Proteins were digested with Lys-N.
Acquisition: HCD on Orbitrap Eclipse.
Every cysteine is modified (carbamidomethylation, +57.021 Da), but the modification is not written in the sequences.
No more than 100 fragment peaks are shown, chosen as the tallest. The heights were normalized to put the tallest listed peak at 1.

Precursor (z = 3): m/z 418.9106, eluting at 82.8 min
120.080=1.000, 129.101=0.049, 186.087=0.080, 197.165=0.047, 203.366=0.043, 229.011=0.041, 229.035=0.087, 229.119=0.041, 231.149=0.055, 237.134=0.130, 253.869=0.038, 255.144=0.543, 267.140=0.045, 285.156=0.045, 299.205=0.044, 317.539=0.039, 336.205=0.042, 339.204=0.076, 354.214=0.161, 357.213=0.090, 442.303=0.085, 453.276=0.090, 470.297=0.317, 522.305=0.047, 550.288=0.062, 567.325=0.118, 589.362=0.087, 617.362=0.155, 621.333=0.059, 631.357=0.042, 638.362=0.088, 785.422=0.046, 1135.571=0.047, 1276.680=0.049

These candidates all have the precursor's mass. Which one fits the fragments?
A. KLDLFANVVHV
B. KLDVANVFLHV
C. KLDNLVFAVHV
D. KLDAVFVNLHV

Option A: KLDLFANVVHV. Per candidate, the matched b and y ions number 7 for A, 2 for B, 3 for C and 2 for D.

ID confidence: 0.99
Fragment annotation:
m/z 120.080: immonium F
m/z 186.087: int. AN
m/z 229.119: int. LD
m/z 237.134: y2-H2O
m/z 255.144: y2
m/z 285.156: int. ANV
m/z 336.205: y3-H2O
m/z 339.204: b3-H2O
m/z 354.214: y3
m/z 357.213: b3
m/z 442.303: a4
m/z 470.297: b4
m/z 567.325: y5
m/z 617.362: b5
m/z 621.333: y6-NH3
m/z 638.362: y6